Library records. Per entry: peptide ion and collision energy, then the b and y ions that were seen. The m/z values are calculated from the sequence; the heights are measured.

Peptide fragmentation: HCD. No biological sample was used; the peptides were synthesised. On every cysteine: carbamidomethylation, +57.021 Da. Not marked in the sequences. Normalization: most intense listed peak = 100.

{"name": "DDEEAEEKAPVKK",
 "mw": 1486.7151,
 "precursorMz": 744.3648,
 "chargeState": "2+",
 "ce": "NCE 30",
 "mz": [1213.52, 1128.63, 1017.40, 999.58, 928.55, 799.50, 689.23, 686.85, 670.46, 629.34, 560.18, 542.37, 500.30, 489.15, 471.33, 360.10, 275.21, 231.06, 147.11],
 "intensity": [61, 37, 72, 76, 76, 57, 30, 44, 40, 77, 48, 53, 39, 52, 88, 100, 99, 73, 58],
 "assignment": ["b11", "y10", "b9", "y9", "y8", "y7", "b6", "y12(2+)", "y6", "y11(2+)", "b5", "y5", "y9(2+)", "b4", "y4", "b3", "y2", "b2", "y1"]}

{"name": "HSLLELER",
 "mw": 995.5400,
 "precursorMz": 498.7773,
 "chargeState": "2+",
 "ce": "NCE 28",
 "mz": [859.49, 822.44, 772.46, 693.39, 659.37, 580.31, 546.29, 451.27, 417.25, 338.18, 304.16, 225.10, 175.12],
 "intensity": [100, 6, 65, 3, 23, 5, 11, 4, 11, 8, 1, 51, 14],
 "assignment": ["y7", "b7", "y6", "b6", "y5", "b5", "y4", "b4", "y3", "b3", "y2", "b2", "y1"]}

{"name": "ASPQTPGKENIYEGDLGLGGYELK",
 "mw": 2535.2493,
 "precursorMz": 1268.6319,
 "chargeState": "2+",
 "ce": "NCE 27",
 "mz": [1587.73, 1415.68, 1413.69, 1250.63, 1189.60, 1123.57, 1121.58, 1077.04, 1026.52, 949.54, 896.45, 836.45, 666.35, 609.32, 485.24, 260.20],
 "intensity": [14, 7, 14, 14, 100, 14, 21, 14, 57, 36, 7, 14, 21, 7, 21, 7],
 "assignment": ["b15", "b13", "y13", "y12", "y22(2+)", "b11", "y11", "y20(2+)", "y19(2+)", "y9", "b9", "y8", "y6", "y5", "b5", "y2"]}

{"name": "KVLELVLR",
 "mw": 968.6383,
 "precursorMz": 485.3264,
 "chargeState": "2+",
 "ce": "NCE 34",
 "mz": [841.55, 742.48, 629.40, 500.36, 470.30, 387.27, 341.25, 288.20, 228.17, 175.12],
 "intensity": [40, 100, 28, 20, 1, 7, 4, 8, 8, 30],
 "assignment": ["y7", "y6", "y5", "y4", "b4", "y3", "b3", "y2", "b2", "y1"]}

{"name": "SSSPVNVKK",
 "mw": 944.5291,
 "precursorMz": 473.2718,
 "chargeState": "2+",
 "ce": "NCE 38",
 "mz": [858.50, 771.47, 684.44, 587.39, 488.32, 386.24, 374.28, 342.72, 275.21, 175.07, 147.11],
 "intensity": [9, 34, 100, 49, 58, 16, 23, 73, 49, 54, 61],
 "assignment": ["y8", "y7", "y6", "y5", "y4", "y7(2+)", "y3", "y6(2+)", "y2", "b2", "y1"]}

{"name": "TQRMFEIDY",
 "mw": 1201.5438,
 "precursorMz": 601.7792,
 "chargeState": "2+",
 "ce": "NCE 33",
 "mz": [1021.48, 973.44, 906.45, 793.37, 664.32, 517.26, 397.19, 386.21, 332.67, 297.11, 230.11, 182.08],
 "intensity": [33, 4, 22, 100, 15, 6, 5, 8, 2, 33, 3, 37],
 "assignment": ["b8", "y7", "b7", "b6", "b5", "b4", "b6(2+)", "b3", "b5(2+)", "y2", "b2", "y1"]}